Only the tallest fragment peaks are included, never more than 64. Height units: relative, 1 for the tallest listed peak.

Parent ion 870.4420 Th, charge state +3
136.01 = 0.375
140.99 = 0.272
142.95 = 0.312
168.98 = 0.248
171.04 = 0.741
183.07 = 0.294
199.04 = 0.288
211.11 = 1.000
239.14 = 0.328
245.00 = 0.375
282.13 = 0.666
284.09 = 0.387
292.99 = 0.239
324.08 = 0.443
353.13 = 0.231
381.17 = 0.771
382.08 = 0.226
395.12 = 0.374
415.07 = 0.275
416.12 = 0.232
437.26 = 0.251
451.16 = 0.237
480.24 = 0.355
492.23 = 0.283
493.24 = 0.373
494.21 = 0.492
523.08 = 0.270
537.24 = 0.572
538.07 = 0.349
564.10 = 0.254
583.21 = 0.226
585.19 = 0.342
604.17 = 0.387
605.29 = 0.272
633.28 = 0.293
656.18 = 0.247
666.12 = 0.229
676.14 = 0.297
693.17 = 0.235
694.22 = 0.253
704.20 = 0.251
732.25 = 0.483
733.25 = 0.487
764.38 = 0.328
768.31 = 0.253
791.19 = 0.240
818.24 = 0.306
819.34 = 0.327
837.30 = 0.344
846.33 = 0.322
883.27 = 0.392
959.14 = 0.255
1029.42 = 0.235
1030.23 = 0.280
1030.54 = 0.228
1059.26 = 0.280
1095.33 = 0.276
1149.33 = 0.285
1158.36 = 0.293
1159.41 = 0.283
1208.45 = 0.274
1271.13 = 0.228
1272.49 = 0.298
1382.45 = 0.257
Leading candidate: VAIPLIPAIASYELEM(+15.99)DTEGVM(+15.99)SK 99%
Modifications: oxidation on M16 and oxidation on M22 | Formula: C115H189N25O39S2 | Error: +1.0 ppm | Explained intensity: 22% | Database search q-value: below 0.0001 | From protein: Uncharacterized protein (Tery_0764, Q117Y3) | Position in protein: 126-149 | Species: Trichodesmium erythraeum | Measured neutral mass: 2608.304 Da | Order not fixed by the main ion series: V1-A2, P4-L5, I6-L14, M16-T18, V21-K24
Peaks accounted for: imm(Y) at 136.01 | b2 at 171.04 | b3 at 284.09 | b4 or y3 at 381.17 | y4 at 480.24 | b5 at 494.21 | y5 at 537.24 | y6 at 666.12 | b15++ at 791.19 | y9 at 1029.42 | y10 at 1158.36

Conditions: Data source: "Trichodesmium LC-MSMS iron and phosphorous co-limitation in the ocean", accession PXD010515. The origin of the sample is Trichodesmium erythraeum IMS101. Sample details: strain: IMS101. Proteins were digested with trypsin. Instrument of acquisition: Orbitrap Fusion. Expect fragment mass errors of up to 0.5 m/z.